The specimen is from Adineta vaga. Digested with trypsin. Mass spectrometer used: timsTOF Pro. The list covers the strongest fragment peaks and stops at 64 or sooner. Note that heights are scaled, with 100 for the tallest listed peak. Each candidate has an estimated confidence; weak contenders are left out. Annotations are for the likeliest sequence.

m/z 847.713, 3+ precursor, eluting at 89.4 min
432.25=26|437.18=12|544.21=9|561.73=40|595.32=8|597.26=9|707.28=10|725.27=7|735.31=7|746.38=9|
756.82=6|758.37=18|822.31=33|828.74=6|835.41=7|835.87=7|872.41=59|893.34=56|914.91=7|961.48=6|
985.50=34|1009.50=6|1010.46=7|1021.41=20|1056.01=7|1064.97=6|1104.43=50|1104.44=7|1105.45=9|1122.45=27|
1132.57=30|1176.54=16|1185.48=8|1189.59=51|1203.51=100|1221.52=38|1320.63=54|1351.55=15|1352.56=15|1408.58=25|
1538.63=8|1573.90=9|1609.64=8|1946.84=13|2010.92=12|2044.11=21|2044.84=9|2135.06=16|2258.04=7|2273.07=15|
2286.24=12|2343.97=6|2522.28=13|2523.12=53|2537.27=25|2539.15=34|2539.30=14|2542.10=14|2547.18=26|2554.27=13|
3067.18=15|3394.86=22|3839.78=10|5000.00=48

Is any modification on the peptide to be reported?
The answer is no.

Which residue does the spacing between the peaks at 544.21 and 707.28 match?
With a residue mass of 163.06, tyrosine (Y) matches the gap of 163.07.

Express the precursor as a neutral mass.
Neutral mass = 3 × (m/z − 1.00728) = 2540.117 Da.

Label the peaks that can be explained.
432.25 y4, 544.21 b4, 561.73 b9 2+, 595.32 y5, 707.28 b5, 758.37 y6, 822.31 b6, 872.41 y7, 893.34 b7, 985.50 y8, 1021.41 b8, 1104.44 b9-H2O, 1105.45 b9-H2O 13C, 1122.45 b9, 1132.57 y9, 1189.59 y10, 1203.51 b10-H2O, 1221.52 b10, 1320.63 y11, 1352.56 b11, 1538.63 b13-H2O, 1946.84 b16, 2258.04 y19-H2O

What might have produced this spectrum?
* HQYDYDAQTVMGFLNYYGLDK (prob. 90%)

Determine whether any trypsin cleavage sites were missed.
There are none.